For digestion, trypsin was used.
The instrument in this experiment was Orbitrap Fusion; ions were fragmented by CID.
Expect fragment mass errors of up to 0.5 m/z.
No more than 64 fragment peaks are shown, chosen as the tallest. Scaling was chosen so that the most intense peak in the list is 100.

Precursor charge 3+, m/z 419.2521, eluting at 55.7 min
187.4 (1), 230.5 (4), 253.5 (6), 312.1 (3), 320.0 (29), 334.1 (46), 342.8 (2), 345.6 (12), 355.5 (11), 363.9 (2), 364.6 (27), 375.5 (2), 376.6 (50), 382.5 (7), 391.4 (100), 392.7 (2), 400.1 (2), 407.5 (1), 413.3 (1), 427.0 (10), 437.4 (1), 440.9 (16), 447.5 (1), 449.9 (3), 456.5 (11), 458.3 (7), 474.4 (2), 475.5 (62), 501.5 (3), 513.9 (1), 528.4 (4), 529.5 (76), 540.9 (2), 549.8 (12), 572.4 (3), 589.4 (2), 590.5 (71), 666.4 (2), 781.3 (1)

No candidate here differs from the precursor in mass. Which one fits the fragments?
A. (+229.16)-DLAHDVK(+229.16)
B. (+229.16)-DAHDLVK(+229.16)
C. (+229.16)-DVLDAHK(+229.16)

Option A.

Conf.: high, 99%
Assigned peaks:
ion	m/z
y(1) +K(+229.16)	376.6
y(2) +V	475.5
y(3) +D	590.5
y(4)^2 +H	364.6
y(5)^2 +A	400.1
y(6)^2 +L	456.5
b(1) +(+229.16)-D	345.6
b(2) +L	458.3
b(3) +A	529.5
b(4) +H	666.4
b(4)^2	334.1
b(5)^2 +D	391.4
b(6)^2 +V	440.9
y(3)-H2O	572.4
y(4)-H2O^2	355.5
b(5)-H2O^2	382.5
a(3)	501.5